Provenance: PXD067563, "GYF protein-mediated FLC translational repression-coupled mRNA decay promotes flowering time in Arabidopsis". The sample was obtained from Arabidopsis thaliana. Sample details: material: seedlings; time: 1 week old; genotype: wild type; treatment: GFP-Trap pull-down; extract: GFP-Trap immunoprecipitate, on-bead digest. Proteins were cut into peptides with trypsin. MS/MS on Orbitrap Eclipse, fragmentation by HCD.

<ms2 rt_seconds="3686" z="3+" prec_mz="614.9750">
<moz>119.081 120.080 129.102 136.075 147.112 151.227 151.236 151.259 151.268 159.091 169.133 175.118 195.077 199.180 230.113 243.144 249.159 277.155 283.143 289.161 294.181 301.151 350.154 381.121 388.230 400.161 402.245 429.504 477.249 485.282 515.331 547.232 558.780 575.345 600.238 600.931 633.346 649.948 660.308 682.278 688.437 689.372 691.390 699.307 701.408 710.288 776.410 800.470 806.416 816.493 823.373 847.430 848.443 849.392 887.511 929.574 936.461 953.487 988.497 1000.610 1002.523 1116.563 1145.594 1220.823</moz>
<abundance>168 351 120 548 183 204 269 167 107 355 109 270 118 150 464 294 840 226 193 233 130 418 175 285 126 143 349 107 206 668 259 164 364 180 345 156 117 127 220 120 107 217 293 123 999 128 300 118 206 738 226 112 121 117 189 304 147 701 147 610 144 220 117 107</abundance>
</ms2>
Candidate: NQDGNAVAADSVWLLNR
How sure: 99%
Precursor mass error: +0.6 ppm
Intensity explained: 23%
Precursor neutral mass: 1841.903 Da
Residues whose order the peaks leave open: N1-A6
Fragment annotation:
imm W 159.091
y1 175.118
y2 289.161
y3 402.245
y4 515.331
b6 600.238
b7-17 682.278
b7 699.307
y5 701.408
y6 800.470
b9-18 823.373
y7 887.511
y8 1002.523